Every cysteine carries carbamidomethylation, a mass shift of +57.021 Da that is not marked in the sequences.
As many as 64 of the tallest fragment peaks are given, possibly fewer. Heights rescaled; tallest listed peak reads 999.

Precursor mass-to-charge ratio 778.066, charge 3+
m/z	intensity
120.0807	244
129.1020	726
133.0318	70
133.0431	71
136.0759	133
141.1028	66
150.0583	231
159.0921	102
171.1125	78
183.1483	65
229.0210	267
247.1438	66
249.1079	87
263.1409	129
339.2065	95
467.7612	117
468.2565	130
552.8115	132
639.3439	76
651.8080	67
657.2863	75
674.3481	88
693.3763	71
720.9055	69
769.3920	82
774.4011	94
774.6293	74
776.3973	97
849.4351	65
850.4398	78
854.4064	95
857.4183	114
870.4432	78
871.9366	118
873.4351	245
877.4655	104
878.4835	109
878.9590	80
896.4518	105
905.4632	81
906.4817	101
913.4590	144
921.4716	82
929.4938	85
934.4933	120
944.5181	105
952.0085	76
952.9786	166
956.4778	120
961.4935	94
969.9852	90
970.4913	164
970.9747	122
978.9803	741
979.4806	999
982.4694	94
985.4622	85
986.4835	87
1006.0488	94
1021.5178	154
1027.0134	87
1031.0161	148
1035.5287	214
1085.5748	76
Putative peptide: KSSEIEQAVQSLDRNGVDLLM
P(correct): 90%
Not ruled out: none in contention
Modified residues: none
Molecular formula: C97H166N28O36S
Theoretical neutral mass: 2331.1740 Da
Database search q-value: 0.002
Residues whose order the peaks leave open: K1-E6, Q7-A8, V9-G16
Ion assignments: 150.06: y1 | 263.14: y2 | 674.35: b6 | 873.44: b8 | 871.94: b16++ | 921.47: b17++ | 978.98: b18++ | 1035.53: b19++ | 969.99: b18-H2O++ | 1027.01: b19-NH3++ | 970.49: b18-H2O++ isotope | 979.48: b18++ isotope

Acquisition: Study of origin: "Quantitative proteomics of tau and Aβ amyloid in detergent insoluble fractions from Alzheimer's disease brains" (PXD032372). The sample derives from Homo sapiens. Experimental condition: material: frontal cortex; clinical group: Alzheimer's disease. Digestion protease: Lys-N. How were the spectra acquired? On Orbitrap Eclipse, using HCD.